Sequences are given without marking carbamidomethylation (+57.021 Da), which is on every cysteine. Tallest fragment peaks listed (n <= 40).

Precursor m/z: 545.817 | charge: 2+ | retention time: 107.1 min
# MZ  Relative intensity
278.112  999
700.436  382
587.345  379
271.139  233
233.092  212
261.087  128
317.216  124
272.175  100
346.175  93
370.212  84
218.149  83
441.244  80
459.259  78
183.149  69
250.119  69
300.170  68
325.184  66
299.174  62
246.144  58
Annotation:
| m/z | ion |
|---|---|
| 218.15 | y2 |
| 317.22 | y3 |
| 587.35 | y7 |
| 700.44 | y8 |
| 278.11 | b2 |
| 261.09 | b2-17 |
| 250.12 | a2 |
| 271.14 | internal AAGA |
Proposed peptides:
1. YNILAAGAVAK: very high, 99%
Modifications: none; Calculated monoisotopic mass: 1089.6182 Da; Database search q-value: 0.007

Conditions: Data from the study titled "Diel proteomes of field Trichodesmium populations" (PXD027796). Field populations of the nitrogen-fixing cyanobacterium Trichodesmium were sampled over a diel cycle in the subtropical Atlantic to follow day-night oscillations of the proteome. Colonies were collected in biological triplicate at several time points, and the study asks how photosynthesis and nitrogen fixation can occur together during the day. Experimental condition: organism: Trichodesmium; material: colonies of mixed morphology; setting: open ocean surface, subtropical Atlantic; extract: SDS protein extract, tryptic digest. Protease used: trypsin. Analysis was carried out on Q Exactive HF.